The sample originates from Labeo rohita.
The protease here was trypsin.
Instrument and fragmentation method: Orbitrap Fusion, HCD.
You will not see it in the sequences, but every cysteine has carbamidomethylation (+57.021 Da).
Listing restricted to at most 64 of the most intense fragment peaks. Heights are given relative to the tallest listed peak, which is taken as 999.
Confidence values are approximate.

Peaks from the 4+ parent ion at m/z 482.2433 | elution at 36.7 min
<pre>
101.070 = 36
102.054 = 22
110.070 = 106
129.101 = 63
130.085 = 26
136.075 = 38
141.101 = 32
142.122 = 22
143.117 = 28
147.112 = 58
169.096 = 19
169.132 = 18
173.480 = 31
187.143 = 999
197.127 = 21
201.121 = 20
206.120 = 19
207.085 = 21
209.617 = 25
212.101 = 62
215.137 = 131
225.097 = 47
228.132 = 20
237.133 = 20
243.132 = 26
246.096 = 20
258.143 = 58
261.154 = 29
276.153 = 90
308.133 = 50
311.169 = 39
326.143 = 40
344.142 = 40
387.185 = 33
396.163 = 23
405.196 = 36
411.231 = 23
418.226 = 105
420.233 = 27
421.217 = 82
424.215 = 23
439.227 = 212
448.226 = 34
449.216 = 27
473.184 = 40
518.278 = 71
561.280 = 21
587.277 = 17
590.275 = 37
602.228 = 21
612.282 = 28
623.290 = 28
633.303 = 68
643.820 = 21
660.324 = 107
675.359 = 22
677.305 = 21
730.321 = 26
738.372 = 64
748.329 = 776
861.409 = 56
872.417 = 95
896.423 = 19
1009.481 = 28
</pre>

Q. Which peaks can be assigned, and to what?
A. {"147.112": "y1+ +K", "261.154": "y2+ +N", "424.215": "y3+ +Y", "561.280": "y4+ +H", "872.417": "y7+ +PDV", "1009.481": "y8+ +H", "660.324": "y11++ +PNV", "225.097": "b2+ +HS", "326.143": "b3+ +T", "439.227": "b4+ +I", "129.101": "y1-H2O+", "130.085": "y1-NH3+", "207.085": "b2-H2O+", "308.133": "b3-H2O+", "421.217": "b4-H2O+", "411.231": "a4+", "311.169": "int. PNV", "448.226": "int. PNVH", "110.070": "immonium H", "136.075": "immonium Y"}

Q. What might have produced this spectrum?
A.
1. HSTIPAPNVHPDVHYNK | highly likely

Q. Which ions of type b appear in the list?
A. b2, b3 and b4.

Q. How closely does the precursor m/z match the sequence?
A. From the calculated m/z, 482.2459, an error of -5.3 ppm follows.

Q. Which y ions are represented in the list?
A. y1, y2, y3, y4, y7, y8 and y11.